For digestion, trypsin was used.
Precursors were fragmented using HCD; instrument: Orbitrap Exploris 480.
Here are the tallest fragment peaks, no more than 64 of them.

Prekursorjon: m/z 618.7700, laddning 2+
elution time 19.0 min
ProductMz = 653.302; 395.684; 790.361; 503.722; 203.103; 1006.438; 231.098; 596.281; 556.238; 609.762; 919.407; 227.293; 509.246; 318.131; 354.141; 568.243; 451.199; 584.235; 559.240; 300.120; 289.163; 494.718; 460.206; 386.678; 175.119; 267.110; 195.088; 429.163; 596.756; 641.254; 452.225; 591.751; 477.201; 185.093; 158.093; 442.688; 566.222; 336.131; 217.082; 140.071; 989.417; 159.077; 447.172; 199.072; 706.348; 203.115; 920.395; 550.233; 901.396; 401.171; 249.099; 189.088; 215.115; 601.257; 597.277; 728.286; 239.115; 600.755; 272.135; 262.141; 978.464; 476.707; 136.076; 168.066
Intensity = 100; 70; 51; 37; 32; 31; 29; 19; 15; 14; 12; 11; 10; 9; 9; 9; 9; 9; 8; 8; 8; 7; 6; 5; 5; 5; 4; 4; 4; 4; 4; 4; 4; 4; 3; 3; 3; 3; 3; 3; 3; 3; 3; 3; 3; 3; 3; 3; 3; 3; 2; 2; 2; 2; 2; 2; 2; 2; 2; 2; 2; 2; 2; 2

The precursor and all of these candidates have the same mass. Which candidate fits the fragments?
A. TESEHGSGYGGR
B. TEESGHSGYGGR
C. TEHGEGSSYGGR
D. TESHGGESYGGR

A

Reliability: very likely, 90%
Annotated peaks: 136.076 (Y immonium), 158.093 (y(1)-NH3), 175.119 (y(1)), 189.088 (int. ES-CO), 195.088 (int. HG), 199.072 (int. ES-H2O), 203.103 (a(2)), 215.115 (y(2)-NH3), 217.082 (int. ES), 231.098 (b(2)), 239.115 (int. EH-CO), 249.099 (int. EH-H2O), 267.110 (int. EH), 272.135 (y(3)-NH3), 289.163 (y(3)), 300.120 (b(3)-H2O), 318.131 (b(3)), 336.131 (int. SEH-H2O), 354.141 (int. SEH), 386.678 (y(8)-H2O++), 395.684 (y(8)++), 429.163 (b(4)-H2O), 447.172 (b(4)), 451.199 (y(9)-H2O++), 452.225 (y(4)), 460.206 (y(9)++), 494.718 (y(10)-H2O++), 503.722 (y(10)++), 509.246 (y(5)), 556.238 (a(5)), 559.240 (y(11)-H2O++), 566.222 (b(5)-H2O), 568.243 (y(11)++), 584.235 (b(5)), 596.281 (y(6)), 609.762 (parent-H2O++), 641.254 (b(6)), 653.302 (y(7)), 728.286 (b(7)), 790.361 (y(8)), 901.396 (y(9)-H2O), 919.407 (y(9)), 989.417 (y(10)-NH3), 1006.438 (y(10))